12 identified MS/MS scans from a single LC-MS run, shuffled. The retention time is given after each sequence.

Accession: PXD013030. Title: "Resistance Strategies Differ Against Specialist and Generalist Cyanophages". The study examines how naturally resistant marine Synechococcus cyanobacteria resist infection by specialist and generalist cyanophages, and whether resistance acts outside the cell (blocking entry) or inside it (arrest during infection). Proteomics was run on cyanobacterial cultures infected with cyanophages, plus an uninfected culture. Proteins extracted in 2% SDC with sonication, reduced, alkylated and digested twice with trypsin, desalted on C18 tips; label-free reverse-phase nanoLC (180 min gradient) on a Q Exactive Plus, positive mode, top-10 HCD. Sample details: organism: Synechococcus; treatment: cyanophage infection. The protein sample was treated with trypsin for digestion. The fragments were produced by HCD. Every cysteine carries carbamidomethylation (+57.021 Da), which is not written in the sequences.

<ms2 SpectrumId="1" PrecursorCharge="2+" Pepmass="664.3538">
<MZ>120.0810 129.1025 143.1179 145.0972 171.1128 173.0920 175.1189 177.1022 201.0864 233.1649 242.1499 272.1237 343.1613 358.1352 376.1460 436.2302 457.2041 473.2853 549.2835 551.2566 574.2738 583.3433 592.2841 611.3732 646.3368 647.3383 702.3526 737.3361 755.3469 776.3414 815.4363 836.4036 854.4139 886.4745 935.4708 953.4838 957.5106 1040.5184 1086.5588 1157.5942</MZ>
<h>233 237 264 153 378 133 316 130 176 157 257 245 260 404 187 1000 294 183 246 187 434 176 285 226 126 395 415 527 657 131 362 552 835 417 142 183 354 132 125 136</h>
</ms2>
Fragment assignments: 175.1189 y(1), 473.2853 y(4), 702.3526 y(6), 815.4363 y(7), 886.4745 y(8), 957.5106 y(9), 1086.5588 y(10), 1157.5942 y(11), 171.1128 b(2), 242.1499 b(3), 143.1179 a(2), 272.1237 AAE internal, 343.1613 IND internal
ID: VAAEAAINDGQLR
Assignment confidence: almost certain
Lower-ranked matches: none
Eluted at 97.4 min

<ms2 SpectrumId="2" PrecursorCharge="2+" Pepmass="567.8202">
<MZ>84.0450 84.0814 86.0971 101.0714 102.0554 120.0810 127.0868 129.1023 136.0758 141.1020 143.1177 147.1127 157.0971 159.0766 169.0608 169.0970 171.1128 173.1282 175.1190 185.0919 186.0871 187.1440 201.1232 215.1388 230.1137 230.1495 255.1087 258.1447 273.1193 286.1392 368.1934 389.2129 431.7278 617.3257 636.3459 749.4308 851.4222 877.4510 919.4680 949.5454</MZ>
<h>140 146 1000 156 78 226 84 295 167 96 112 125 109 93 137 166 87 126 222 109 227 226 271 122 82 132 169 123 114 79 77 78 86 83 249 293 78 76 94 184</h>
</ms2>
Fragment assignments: 175.1190 y(1), 636.3459 y(5), 749.4308 y(6), 949.5454 y(8), 186.0871 b(2), 273.1193 b(3), 169.0608 b(2)-NH3, 255.1087 b(3)-H2O, 368.1934 b(4)-H2O, 173.1282 SI-CO internal, 187.1440 IT-CO internal, 201.1232 SI internal, 215.1388 IT internal, 84.0450 Q-NH3 immonium, 86.0971 L/I immonium, 101.0714 Q immonium, 120.0810 F immonium
ID: GQSIITFVNR
Assignment confidence: highly likely
Lower-ranked matches: none
Eluted at 137.6 min

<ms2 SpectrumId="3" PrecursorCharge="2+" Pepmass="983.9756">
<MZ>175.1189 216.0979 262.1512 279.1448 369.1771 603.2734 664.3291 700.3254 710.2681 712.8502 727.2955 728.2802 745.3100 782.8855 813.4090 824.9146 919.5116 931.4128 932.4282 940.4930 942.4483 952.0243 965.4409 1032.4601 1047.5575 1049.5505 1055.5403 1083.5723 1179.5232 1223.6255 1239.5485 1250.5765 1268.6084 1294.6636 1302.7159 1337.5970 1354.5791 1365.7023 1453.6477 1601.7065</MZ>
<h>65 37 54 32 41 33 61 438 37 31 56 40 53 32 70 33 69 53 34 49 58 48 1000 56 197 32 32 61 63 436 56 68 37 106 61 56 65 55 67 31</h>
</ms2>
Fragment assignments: 175.1189 y(1), 262.1512 y(2), 603.2734 y(5), 700.3254 y(6), 813.4090 y(7), 942.4483 y(8), 1055.5403 y(9), 1223.6255 y(11), 1294.6636 y(12), 1365.7023 y(13), 216.0979 b(2), 727.2955 b(8)-NH3
ID: SQNNGTAAPALELPPEDSR
Assignment confidence: almost certain
Lower-ranked matches: none
Eluted at 131.8 min

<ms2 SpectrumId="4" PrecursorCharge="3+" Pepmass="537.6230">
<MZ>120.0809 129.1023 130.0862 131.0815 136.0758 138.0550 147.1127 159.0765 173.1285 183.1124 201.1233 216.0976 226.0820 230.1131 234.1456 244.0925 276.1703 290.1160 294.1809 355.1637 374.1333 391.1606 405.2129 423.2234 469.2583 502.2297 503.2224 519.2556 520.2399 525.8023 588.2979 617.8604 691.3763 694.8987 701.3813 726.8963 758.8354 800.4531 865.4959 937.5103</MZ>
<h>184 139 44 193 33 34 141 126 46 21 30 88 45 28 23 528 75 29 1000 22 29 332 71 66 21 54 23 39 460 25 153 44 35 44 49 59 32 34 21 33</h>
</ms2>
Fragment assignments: 147.1127 y(1), 234.1456 y(2), 588.2979 y(5), 701.3813 y(6), 800.4531 y(7), 937.5103 y(8), 469.2583 y(8) 2+, 525.8023 y(9) 2+, 617.8604 y(11) 2+, 691.3763 y(12) 2+, 726.8963 y(13) 2+, 159.0765 b(2), 230.1131 b(3), 129.1023 y(1)-H2O, 130.0862 y(1)-NH3, 694.8987 y(13)-CH4SO 2+, 131.0815 a(2), 290.1160 AAM(ox) internal, 355.1637 PEQ internal
ID: SAAM(ox)ALLHVIPEQSK
Assignment confidence: almost certain
Lower-ranked matches: none
Eluted at 140.6 min

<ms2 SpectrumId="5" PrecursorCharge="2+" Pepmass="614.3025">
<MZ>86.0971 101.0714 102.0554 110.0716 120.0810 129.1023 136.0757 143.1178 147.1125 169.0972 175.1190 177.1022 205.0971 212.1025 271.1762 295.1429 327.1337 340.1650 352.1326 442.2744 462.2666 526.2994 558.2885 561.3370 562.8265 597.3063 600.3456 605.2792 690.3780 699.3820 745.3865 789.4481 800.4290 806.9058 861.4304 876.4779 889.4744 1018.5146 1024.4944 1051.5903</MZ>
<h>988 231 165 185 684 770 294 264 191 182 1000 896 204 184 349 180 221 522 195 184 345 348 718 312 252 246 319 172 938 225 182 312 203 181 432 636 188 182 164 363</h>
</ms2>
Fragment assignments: 175.1190 y(1), 462.2666 y(4), 561.3370 y(5), 690.3780 y(6), 789.4481 y(7), 876.4779 y(8), 205.0971 b(2), 352.1326 b(3), 177.1022 a(2), 102.0554 E immonium, 120.0810 F immonium
ID: FGM(ox)SVEVSTVR
Assignment confidence: highly likely
Lower-ranked matches: none
Eluted at 97.0 min

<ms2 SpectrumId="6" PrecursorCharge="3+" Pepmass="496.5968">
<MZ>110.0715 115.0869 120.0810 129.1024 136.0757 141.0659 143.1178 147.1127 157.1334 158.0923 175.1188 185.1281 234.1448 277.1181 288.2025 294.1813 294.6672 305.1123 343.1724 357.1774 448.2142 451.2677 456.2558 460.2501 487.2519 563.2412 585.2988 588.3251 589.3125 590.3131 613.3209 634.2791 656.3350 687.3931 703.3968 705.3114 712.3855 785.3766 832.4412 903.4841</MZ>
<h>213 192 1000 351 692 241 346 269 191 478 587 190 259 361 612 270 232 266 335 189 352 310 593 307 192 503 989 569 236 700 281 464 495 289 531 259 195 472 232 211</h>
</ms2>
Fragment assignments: 147.1127 y(1), 234.1448 y(2), 590.3131 y(5), 703.3968 y(6), 832.4412 y(7), 903.4841 y(8), 343.1724 b(3), 456.2558 b(4), 585.2988 b(5), 656.3350 b(6), 785.3766 b(7), 129.1024 y(1)-H2O, 357.1774 EIN internal
ID: RDALEAEINELSK
Assignment confidence: almost certain
Lower-ranked matches: none
Eluted at 149.2 min

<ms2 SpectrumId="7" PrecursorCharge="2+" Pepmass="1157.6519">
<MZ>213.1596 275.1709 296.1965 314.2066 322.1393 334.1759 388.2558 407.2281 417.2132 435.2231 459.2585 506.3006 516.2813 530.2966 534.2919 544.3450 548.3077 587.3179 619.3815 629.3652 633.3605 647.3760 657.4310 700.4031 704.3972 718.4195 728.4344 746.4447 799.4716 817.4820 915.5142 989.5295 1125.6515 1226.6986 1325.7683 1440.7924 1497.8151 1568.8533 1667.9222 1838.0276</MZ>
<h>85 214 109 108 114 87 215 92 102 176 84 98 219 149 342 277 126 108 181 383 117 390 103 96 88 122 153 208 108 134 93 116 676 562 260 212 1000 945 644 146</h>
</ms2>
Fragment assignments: 275.1709 y(3), 388.2558 y(4), 544.3450 y(6), 657.4310 y(7), 915.5142 y(9), 1125.6515 y(11), 1226.6986 y(12), 1325.7683 y(13), 1440.7924 y(14), 1497.8151 y(15), 1568.8533 y(16), 1667.9222 y(17), 1838.0276 y(19), 213.1596 b(2), 314.2066 b(3), 534.2919 b(5), 647.3760 b(6), 746.4447 b(7), 817.4820 b(8), 989.5295 b(10), 296.1965 b(3)-H2O, 459.2585 b(4)-H2O, 516.2813 b(5)-H2O, 629.3652 b(6)-H2O, 728.4344 b(7)-H2O, 799.4716 b(8)-H2O, 506.3006 a(5), 619.3815 a(6), 322.1393 TYG internal, 334.1759 YGI internal, 435.2231 TYGI internal
ID: LVTYGIVAGDVTPIEEIGVIGAK
Assignment confidence: almost certain
Lower-ranked matches: none
Eluted at 219.9 min

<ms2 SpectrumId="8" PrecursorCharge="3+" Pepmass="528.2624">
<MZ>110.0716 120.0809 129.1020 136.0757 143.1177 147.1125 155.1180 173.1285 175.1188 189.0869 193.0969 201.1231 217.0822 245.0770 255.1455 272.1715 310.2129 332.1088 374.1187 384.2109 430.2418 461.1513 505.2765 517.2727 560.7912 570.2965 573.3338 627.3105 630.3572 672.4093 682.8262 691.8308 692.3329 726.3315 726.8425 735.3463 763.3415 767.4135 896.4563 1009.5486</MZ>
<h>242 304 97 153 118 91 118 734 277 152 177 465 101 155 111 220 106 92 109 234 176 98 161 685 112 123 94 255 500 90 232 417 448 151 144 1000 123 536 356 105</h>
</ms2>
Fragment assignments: 175.1188 y(1), 272.1715 y(2), 430.2418 y(4), 517.2727 y(5), 630.3572 y(6), 767.4135 y(7), 384.2109 y(7) 2+, 896.4563 y(8), 1009.5486 y(9), 505.2765 y(9) 2+, 627.3105 y(11) 2+, 691.8308 y(12) 2+, 735.3463 y(13) 2+, 201.1231 b(2), 255.1455 y(2)-NH3, 560.7912 y(10)-H2O 2+, 682.8262 y(12)-H2O 2+, 173.1285 a(2), 189.0869 SE-CO internal, 217.0822 SE internal, 245.0770 ED internal, 332.1088 SED internal, 374.1187 EDE internal, 461.1513 SEDE internal, 110.0716 H immonium, 692.3329 y(12) 2+ isotope
ID: LSEDELEHLSGTPR
Assignment confidence: almost certain
Lower-ranked matches: none
Eluted at 125.2 min

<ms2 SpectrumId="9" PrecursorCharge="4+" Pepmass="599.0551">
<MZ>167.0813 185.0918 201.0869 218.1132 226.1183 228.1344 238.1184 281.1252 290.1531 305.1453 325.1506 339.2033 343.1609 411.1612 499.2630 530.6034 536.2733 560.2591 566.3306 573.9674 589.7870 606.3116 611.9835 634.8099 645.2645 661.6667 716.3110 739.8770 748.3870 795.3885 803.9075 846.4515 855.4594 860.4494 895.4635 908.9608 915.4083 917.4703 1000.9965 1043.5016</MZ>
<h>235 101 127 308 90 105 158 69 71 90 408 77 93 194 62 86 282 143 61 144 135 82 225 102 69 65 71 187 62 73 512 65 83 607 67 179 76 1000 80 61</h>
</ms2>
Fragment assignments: 218.1132 y(2), 305.1453 y(3), 411.1612 b(4), 716.3110 b(7), 915.4083 b(9), 1043.5016 b(10), 634.8099 b(12) 2+, 739.8770 b(14) 2+, 803.9075 b(15) 2+, 536.2733 b(15) 3+, 860.4494 b(16) 2+, 573.9674 b(16) 3+, 917.4703 b(17) 2+, 611.9835 b(17) 3+, 201.0869 y(2)-NH3, 795.3885 b(15)-NH3 2+, 908.9608 b(17)-NH3 2+, 1000.9965 b(19)-NH3 2+, 167.0813 PS-H2O internal, 185.0918 PS internal, 226.1183 PQ internal, 228.1344 LN internal, 339.2033 QPL internal, 343.1609 PSAS internal, 566.3306 PLQLN internal
ID: GSEHPHAAQKPQPLQLNPSASAQ
Assignment confidence: almost certain
Lower-ranked matches: none
Eluted at 83.1 min

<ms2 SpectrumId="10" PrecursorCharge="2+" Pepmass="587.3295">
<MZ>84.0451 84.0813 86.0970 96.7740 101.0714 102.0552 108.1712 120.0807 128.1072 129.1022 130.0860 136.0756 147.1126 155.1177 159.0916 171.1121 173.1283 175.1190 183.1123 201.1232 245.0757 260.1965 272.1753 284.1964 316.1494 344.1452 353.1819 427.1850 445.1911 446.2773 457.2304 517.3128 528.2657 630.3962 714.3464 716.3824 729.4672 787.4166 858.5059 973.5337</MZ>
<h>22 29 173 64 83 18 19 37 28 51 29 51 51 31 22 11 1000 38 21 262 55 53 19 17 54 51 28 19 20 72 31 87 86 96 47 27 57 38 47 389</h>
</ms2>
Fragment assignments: 147.1126 y(1), 260.1965 y(2), 446.2773 y(3), 517.3128 y(4), 630.3962 y(5), 729.4672 y(6), 858.5059 y(7), 973.5337 y(8), 201.1232 b(2), 316.1494 b(3), 445.1911 b(4), 129.1022 y(1)-H2O, 130.0860 y(1)-NH3, 183.1123 b(2)-H2O, 427.1850 b(4)-H2O, 173.1283 a(2), 245.0757 DE internal, 284.1964 VLA internal, 344.1452 VDE internal, 457.2304 DEVL internal, 84.0451 E-H2O immonium, 84.0813 K-NH3 immonium, 86.0970 L/I immonium, 102.0552 E immonium, 159.0916 W immonium
ID: TVDEVLAWIK
Assignment confidence: almost certain
Lower-ranked matches: none
Eluted at 195.9 min

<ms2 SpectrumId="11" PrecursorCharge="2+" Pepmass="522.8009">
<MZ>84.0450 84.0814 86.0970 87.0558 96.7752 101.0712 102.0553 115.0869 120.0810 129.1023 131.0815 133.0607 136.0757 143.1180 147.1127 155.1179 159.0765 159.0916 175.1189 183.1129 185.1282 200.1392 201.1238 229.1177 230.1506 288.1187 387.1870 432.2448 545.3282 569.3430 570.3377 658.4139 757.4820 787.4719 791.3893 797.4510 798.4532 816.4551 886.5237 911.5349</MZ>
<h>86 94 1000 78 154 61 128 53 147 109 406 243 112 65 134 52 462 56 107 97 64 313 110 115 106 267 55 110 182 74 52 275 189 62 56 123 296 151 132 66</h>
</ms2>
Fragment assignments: 147.1127 y(1), 432.2448 y(4), 545.3282 y(5), 658.4139 y(6), 757.4820 y(7), 886.5237 y(8), 159.0765 b(2), 288.1187 b(3), 387.1870 b(4), 129.1023 y(1)-H2O, 131.0815 a(2), 201.1238 EV-CO internal, 229.1177 EV internal, 84.0450 E-H2O immonium, 84.0814 K-NH3 immonium, 86.0970 L/I immonium, 102.0553 E immonium
ID: SAEVLLDAVK
Assignment confidence: almost certain
Lower-ranked matches: none
Eluted at 134.5 min

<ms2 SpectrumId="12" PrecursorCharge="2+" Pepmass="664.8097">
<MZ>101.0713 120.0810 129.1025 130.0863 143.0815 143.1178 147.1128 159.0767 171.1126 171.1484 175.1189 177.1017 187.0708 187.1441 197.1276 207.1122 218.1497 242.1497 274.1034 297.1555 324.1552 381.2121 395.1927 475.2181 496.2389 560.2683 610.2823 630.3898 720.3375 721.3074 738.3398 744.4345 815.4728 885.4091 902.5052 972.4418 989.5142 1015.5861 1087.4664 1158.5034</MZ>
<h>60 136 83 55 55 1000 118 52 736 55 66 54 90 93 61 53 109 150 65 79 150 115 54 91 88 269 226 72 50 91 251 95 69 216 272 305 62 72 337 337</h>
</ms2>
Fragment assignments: 147.1128 y(1), 218.1497 y(2), 381.2121 y(3), 496.2389 y(4), 610.2823 y(5), 738.3398 y(6), 885.4091 y(7), 972.4418 y(8), 1087.4664 y(9), 1158.5034 y(10), 171.1126 b(2), 242.1497 b(3), 129.1025 y(1)-H2O, 130.0863 y(1)-NH3, 720.3375 y(6)-H2O, 721.3074 y(6)-NH3, 143.1178 a(2), 159.0767 AD-CO internal, 187.0708 AD internal, 274.1034 ADS internal, 101.0713 Q immonium, 120.0810 F immonium
ID: GLADSFQNDYAK
Assignment confidence: almost certain
Lower-ranked matches: none
Eluted at 123.2 min